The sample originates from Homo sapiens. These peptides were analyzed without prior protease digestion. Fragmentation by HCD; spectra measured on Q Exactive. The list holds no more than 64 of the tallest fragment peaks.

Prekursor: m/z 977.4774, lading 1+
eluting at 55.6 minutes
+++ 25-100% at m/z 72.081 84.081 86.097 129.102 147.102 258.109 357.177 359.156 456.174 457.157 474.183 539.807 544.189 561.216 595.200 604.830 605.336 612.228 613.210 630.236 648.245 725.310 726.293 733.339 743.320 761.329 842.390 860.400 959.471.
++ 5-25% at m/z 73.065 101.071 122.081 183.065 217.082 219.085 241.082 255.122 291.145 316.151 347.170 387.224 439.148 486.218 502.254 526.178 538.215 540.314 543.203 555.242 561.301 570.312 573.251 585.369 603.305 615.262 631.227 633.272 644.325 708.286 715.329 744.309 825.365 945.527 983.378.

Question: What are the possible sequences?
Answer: QETDSSLVV (99%)

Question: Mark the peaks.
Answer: 72.081 imm. V | 86.097 imm. L/I | 101.071 a1+ | 217.082 int. TD | 258.109 b2+ | 359.156 b3+ | 387.224 int. SSLV | 456.174 b4-H2O+ | 457.157 b4-NH3+ | 474.183 b4+ | 543.203 b5-H2O+ | 544.189 b5-NH3+ | 561.216 b5+ | 630.236 b6-H2O+ | 631.227 b6-NH3+ | 648.245 b6+ | 733.339 a7+ | 743.320 b7-H2O+ | 744.309 b7-NH3+ | 761.329 b7+ | 842.390 b8-H2O+ | 860.400 b8+ | 959.471 parent-H2O+